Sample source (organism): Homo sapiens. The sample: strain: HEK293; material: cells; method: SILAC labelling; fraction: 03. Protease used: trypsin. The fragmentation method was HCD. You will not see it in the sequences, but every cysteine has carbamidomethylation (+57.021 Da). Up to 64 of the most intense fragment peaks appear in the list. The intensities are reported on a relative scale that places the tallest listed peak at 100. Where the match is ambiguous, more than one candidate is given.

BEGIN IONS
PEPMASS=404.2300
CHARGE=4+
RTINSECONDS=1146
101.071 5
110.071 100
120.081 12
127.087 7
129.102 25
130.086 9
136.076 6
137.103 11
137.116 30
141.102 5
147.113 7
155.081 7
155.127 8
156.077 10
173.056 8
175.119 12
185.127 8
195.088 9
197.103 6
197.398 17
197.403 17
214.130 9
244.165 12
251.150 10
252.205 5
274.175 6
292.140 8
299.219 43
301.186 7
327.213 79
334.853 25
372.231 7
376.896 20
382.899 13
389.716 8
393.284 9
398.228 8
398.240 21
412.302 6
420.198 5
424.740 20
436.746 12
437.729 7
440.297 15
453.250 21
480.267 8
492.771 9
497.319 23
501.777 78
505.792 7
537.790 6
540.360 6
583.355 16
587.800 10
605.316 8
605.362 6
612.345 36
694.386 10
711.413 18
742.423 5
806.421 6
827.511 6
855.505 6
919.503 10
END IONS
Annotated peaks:
immonium Q	101.071
immonium H	110.071
internal PG-CO	127.087
y1-H2O	129.102
y1-NH3	130.086
y1	147.113
internal PG	155.081
internal GD	173.056
internal GH	195.088
b2-NH3	197.103
b2	214.130
y2	244.165
internal PGH	292.140
a3	299.219
y3	301.186
b3	327.213
y10(3+)	334.853
y4	398.240
a4	412.302
internal PGHQ	420.198
y8(2+)	424.740
b4	440.297
y9(2+)	453.250
b5	497.319
y10(2+)	501.777
y6	583.355
y12(2+)	587.800
internal PGHQGK	605.316
b6	612.345
y7-NH3	694.386
y7	711.413
Sequences that fit: {"RGILGDPGHQGKPGPK": 0.90}
Molecular formula: C70H116N24O20
Bond coverage: 13 of 15
Observed mass: 1612.891 Da